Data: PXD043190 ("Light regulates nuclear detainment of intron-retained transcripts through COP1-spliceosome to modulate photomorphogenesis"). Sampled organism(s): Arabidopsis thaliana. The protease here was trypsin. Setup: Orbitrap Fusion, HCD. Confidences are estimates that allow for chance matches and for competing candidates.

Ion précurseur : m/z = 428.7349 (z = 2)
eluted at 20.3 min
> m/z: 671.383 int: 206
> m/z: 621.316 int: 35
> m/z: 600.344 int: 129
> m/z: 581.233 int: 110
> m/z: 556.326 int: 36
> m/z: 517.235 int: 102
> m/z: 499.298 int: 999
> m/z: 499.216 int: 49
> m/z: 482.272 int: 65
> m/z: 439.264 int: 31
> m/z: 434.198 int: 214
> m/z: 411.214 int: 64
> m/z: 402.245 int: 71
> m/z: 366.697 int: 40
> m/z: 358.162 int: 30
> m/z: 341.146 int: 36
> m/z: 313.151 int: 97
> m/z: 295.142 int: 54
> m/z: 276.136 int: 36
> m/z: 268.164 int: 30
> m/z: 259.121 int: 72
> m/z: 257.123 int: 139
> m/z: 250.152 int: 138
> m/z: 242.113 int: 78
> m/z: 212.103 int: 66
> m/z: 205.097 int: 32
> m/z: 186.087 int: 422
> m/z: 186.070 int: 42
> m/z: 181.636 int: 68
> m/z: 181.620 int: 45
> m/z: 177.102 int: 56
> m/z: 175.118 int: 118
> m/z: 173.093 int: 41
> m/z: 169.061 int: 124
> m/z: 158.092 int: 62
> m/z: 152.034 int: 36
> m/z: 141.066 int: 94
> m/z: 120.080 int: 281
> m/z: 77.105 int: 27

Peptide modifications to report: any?
No, there is none to report.

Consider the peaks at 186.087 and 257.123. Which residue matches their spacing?
The residue mass of alanine (A) is 71.037, which matches the gap of 71.036.

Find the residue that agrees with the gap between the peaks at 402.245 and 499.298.
A gap of 97.053 fits proline (P), residue mass 97.053.

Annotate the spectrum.
175.118 y1 +R; 402.245 y4 +GLG; 499.298 y5 +P; 250.152 y5++; 600.344 y6 +T; 671.383 y7 +A; 186.087 b2 +AN; 257.123 b3 +A; 482.272 y5-NH3; 169.061 b2-NH3; 341.146 b4-NH3; 158.092 a2; 173.093 int AT; 268.164 int PGL

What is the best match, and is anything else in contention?
ANATPGLGR [99%]

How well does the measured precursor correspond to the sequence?
The expected m/z is 428.7354, making the error -1.2 ppm.